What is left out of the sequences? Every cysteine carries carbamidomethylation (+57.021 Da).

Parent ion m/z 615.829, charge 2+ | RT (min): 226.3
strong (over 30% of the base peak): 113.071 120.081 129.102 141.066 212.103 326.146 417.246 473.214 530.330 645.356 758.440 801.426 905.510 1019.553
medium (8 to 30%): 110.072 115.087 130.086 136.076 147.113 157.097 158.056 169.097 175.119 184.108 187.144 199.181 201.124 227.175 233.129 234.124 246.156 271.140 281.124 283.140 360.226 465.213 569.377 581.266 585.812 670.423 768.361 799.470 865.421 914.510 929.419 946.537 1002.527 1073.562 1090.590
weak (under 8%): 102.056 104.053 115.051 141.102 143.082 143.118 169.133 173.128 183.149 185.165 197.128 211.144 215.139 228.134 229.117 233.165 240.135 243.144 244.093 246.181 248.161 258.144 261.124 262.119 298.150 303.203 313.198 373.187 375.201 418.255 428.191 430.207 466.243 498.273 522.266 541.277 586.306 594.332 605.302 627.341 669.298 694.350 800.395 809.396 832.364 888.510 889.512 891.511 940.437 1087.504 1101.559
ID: (carb)-PANFLDLGGGVK
Match confidence: 0.99
Modifications: carbamylation on the N-terminus
Chemical formula: C55H87N15O17
Calculated monoisotopic mass: 1229.6404 Da
Intensity explained: 59%
Protein's organism: Homo sapiens
Measured neutral mass: 1229.643 Da
Order not shown by the fragments: none
Ion assignments: 141.066 [b1]; 113.071 [a1]; 758.440 [y8]; 645.356 [y7]; 120.081 [immonium F]; 212.103 [b2]; 530.330 [y6]; 326.146 [b3]; 905.510 [y9]; 1019.553 [y10]; 129.102 [y1-H2O]; 473.214 [b4]; 417.246 [y5]; 147.113 [y1]; 1090.590 [y11]; 1002.527 [y10-NH3]; 184.108 [a2]; 271.140 [internal-GGGV]; 130.086 [y1-NH3]; 1073.562 [y11-NH3]; 201.124 [internal-LD-CO]; 360.226 [y4]; 234.124 [internal-NF-CO]; 157.097 [internal-GV]; 115.051 [internal-GG]; 298.150 [a3]; 262.119 [internal-NF]; 627.341 [y7-H2O]; 303.203 [y3]; 375.201 [internal-NFL]; 229.117 [internal-LD]; 228.134 [internal-LGG]; 246.181 [y2]

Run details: The sample analysed here came from Homo sapiens. Sample details: material: cell line; strain: SNU119. The enzyme used for digestion was trypsin. The technique used to fragment the peptides was HCD.